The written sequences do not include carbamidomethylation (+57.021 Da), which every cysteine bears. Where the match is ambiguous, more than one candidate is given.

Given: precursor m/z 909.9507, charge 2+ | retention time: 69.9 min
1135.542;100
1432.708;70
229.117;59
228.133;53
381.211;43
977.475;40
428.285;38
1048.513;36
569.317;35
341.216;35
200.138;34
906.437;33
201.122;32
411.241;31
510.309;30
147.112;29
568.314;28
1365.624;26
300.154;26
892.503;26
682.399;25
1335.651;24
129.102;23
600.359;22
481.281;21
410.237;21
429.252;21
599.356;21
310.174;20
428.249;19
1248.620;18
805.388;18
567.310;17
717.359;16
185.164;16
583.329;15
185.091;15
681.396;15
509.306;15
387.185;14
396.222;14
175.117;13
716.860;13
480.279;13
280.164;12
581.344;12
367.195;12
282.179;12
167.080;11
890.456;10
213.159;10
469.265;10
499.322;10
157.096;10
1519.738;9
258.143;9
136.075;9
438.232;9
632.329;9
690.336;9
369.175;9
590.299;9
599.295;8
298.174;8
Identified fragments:
- 175.12: y1
- 201.12: a2
- 229.12: b2
- 280.16: internal-PSI-H2O
- 298.17: internal-PSI
- 300.15: b3
- 369.18: b4-H2O
- 387.19: b4
- 590.30: y4
- 716.86: y13²⁺
- 717.36: y13²⁺ 13C
- 805.39: y6
- 906.44: y7
- 977.48: y8
- 1048.51: y9
- 1135.54: y10
- 1248.62: y11
- 1335.65: y12
- 1432.71: y13
- 1519.74: y14
ID: VEASPSISAATTNQTWR
Probability: 99%
Mods: none | Molecular formula: C77H123N23O28 | Theoretical neutral mass: 1817.8908 Da | Precursor error: -2.2 ppm | Share of listed intensity explained: 39% | Bond coverage: 12 of 16 | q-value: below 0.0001 | Protein match: V-rel avian reticuloendotheliosis viral oncogene homolog A (rela, A0A671TMQ7) | Position in protein: 380-396 | Taxon: Sparus aurata | Precursor neutral mass: 1817.887 Da | Stretches of unproven order: V1-E2, T12-N13, Q14-W16

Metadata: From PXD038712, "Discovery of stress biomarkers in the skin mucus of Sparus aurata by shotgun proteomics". The analysed material came from Sparus aurata. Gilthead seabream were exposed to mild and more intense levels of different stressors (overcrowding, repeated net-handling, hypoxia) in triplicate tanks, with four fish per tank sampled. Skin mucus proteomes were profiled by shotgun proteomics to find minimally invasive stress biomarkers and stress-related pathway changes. Experimental condition: material: skin mucus; treatment: repeated net-handling. Proteins were proteolysed with trypsin. What were the spectra measured on? Q Exactive.